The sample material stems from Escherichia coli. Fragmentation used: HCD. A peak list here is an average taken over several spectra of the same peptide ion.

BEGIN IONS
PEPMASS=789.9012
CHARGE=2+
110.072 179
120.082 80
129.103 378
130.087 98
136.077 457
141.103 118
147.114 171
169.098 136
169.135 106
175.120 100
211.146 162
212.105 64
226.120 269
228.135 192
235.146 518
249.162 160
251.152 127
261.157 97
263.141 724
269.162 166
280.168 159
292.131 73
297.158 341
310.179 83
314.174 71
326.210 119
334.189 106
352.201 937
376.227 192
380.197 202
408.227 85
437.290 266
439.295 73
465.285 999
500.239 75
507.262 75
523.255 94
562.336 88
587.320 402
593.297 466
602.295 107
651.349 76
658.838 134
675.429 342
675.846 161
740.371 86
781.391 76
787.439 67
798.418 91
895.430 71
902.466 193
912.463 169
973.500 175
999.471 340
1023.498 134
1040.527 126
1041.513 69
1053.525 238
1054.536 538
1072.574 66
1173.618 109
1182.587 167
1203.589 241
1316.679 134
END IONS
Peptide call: VYLYQNFKDFNK (prob. 0.99)
Elemental formula: C76H107N17O20 | Monoisotopic mass: 1577.7878 Da | Backbone bonds with an ion: 11 of 11
Marked peaks: {"147.114": "y1", "261.157": "y2", "408.227": "y3", "523.255": "y4", "651.349": "y5", "798.418": "y6", "912.463": "y7", "1040.527": "y8", "1203.589": "y9", "602.295": "y9^2", "1316.679": "y10", "658.838": "y10^2", "740.371": "y11^2", "263.141": "b2", "376.227": "b3", "781.391": "b6", "129.103": "y1-H2O", "130.087": "y1-NH3", "895.430": "y7-NH3", "1023.498": "y8-NH3", "593.297": "y9-H2O^2", "235.146": "a2", "120.082": "Imm-F", "136.077": "Imm-Y", "1041.513": "y8 M+1"}